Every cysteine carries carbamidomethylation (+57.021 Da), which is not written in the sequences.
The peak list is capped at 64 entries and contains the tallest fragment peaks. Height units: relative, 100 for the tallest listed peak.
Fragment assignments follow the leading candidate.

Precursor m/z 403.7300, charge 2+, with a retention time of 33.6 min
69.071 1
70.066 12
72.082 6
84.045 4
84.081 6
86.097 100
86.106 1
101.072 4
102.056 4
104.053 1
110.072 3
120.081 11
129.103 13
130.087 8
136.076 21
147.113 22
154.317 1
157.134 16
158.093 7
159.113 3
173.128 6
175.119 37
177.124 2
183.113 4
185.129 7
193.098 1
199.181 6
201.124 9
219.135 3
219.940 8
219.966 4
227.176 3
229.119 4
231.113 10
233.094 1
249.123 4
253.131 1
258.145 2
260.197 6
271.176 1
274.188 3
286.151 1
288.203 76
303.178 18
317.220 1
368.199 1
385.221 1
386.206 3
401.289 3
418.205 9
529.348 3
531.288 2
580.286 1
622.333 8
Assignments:
- 72.082: V immonium
- 84.045: Q-NH3 immonium
- 86.097: L/I immonium
- 101.072: Q immonium
- 136.076: Y immonium
- 157.134: a2
- 158.093: y1-NH3
- 175.119: y1
- 185.129: b2
- 274.188: y2
- 385.221: y3-NH3
- 622.333: y5
Interpretation: LAGYQVR (confidence 60%)
Precursor neutral mass: 805.445 Da

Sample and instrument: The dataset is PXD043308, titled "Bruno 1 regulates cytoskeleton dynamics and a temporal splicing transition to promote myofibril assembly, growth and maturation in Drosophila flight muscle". The biological source of the sample is Drosophila melanogaster. Sample conditions: material: flight muscle. The digest was prepared with trypsin. Tandem mass spectra were obtained on Q Exactive HF by means of HCD fragmentation.